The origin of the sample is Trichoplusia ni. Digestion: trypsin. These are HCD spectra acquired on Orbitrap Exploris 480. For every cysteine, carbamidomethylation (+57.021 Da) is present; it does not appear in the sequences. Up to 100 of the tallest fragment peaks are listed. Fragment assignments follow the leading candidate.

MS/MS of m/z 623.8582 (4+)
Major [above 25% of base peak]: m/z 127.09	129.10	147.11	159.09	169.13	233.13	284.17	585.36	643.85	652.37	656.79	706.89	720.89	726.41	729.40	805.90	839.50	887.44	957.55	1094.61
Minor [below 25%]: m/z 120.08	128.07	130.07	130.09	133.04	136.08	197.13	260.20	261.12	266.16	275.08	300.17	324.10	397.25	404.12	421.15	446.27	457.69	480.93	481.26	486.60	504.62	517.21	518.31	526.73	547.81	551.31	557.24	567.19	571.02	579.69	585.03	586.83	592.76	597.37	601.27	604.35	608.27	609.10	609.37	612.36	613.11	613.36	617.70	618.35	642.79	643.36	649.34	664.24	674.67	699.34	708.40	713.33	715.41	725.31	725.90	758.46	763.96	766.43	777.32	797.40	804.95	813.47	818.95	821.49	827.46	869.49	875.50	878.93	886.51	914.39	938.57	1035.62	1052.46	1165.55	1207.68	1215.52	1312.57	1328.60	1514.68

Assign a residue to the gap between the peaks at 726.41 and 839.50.
The distance between the peaks is 113.09, which fits the residue mass of leucine or isoleucine (L/I), 113.08.

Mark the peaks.
147.11 (y(1)); 284.17 (y(2)); 397.25 (y(3)); 597.37 (y(5)); 726.41 (y(6)); 839.50 (y(7)); 938.57 (y(8)); 1035.62 (y(9)); 518.31 (y(9)^2); 551.31 (b(9)^2); 586.83 (b(10)^2); 643.85 (b(11)^2); 729.40 (b(12)^2); 486.60 (b(12)^3); 827.46 (b(14)^2); 129.10 (y(1)-H2O); 130.09 (y(1)-NH3); 266.16 (y(2)-H2O); 708.40 (y(6)-H2O); 821.49 (y(7)-H2O); 652.37 (y(11)-NH3^2); 720.89 (b(12)-NH3^2); 818.95 (b(14)-NH3^2); 875.50 (b(15)-NH3^2); 136.08 (imm. Y)

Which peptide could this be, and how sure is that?
ADRVYRQLVANK[Carbamyl]PVLESLLHK - fairly high, 90%

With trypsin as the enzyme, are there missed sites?
The count is 2, after R3 and R6.

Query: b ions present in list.
b9, b10, b11, b12 and b14.